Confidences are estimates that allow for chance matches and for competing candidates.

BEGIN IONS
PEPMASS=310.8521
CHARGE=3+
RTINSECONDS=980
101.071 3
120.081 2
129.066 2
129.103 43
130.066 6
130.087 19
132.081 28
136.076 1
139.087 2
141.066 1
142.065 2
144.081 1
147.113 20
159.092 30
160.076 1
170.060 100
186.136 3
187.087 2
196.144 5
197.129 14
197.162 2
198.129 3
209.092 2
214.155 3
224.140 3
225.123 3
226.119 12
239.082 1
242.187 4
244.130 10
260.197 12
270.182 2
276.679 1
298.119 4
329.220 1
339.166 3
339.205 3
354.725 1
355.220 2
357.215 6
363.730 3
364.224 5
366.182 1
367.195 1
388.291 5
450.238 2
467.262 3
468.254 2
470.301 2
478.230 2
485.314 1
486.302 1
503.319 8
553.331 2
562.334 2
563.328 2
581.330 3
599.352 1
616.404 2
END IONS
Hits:
1. WQLDKIK	secure, 99%
Error: +1.1 ppm
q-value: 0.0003
From protein: Desmoplakin (Dsp, E9Q557)
Protein's organism: Mus musculus
Measured neutral mass: 929.534 Da
Peak labels: 147.11 = y1, 260.20 = y2, 388.29 = y3, 503.32 = y4, 616.40 = y5, 129.10 = y1-H2O, 130.09 = y1-NH3, 242.19 = y2-H2O, 186.14 = y3-NH3++, 485.31 = y4-H2O, 363.73 = y6-H2O++, 364.22 = y6-NH3++, 298.12 = b2-NH3, 357.22 = internal LDK, 470.30 = internal LDKI, 101.07 = immonium Q, 159.09 = immonium W

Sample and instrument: The sample under study is from Mus musculus. Experimental condition: strain: mouse embryonic stem cells; material: cells; extract: IgG pull-down (TAP tag). Protease used: trypsin. Instrument: Q Exactive.